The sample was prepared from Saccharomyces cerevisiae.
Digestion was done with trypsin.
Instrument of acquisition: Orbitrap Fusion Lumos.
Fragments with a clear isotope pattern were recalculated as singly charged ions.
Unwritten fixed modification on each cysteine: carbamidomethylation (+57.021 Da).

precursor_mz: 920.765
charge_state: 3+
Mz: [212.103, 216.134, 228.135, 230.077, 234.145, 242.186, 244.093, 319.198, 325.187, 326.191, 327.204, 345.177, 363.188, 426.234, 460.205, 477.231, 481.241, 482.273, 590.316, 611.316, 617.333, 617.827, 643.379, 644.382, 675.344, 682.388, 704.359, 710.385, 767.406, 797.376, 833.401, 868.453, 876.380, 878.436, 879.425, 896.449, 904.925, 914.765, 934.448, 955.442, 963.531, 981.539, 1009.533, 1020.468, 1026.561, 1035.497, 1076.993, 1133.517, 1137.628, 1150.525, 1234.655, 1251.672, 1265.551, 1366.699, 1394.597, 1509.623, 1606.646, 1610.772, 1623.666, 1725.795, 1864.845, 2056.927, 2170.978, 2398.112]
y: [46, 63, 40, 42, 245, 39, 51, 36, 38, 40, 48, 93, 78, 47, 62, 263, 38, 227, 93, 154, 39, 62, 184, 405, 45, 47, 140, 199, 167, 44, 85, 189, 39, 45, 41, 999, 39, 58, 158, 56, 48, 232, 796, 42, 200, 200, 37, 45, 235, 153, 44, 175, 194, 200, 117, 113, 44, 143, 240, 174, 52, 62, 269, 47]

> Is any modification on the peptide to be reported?
No.

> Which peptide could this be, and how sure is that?
RPIDEVGELKNDEDDTTENINESK, 99%

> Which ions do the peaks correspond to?
y2-H2O = 216.134 | internal NI = 228.135 | internal ND = 230.077 | y2 = 234.145 | internal LK = 242.186 | internal EN = 244.093 | y3-H2O = 345.177 | y3 = 363.188 | y4-NH3 = 460.205 | y4 = 477.231 | b4 = 482.273 | y5 = 590.316 | b5 = 611.316 | b11-H2O++ = 617.333 | b11-NH3++ = 617.827 | b12-NH3++ = 675.344 | a6 = 682.388 | y6 = 704.359 | b6 = 710.385 | b7 = 767.406 | b14-NH3++ = 797.376 | y7 = 833.401 | a8 = 868.453 | y15++ = 876.380 | b8-H2O = 878.436 | b8-NH3 = 879.425 | b8 = 896.449 | b16-H2O++ = 904.925 | prec-H2O+++ = 914.765 | y8 = 934.448 | b17-H2O++ = 955.442 | a9 = 981.539 | b9 = 1009.533 | y9 = 1035.497 | b19-H2O++ = 1076.993 | b10 = 1137.628 | y10 = 1150.525 | b11-NH3 = 1234.655 | b11 = 1251.672 | y11 = 1265.551 | b12 = 1366.699 | y12 = 1394.597 | y13 = 1509.623 | y14-NH3 = 1606.646 | b14 = 1610.772 | y14 = 1623.666 | b15 = 1725.795 | y16 = 1864.845 | b18 = 2056.927 | b19 = 2170.978 | b21 = 2398.112

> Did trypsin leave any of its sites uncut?
1, namely after K10.

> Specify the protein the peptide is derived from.
Protein MLP1 (MLP1, Q02455), residues 1831 to 1854.

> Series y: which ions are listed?
y2, y3, y4, y5, y6, y7, y8, y9, y10, y11, y12, y13, y14, y15 and y16.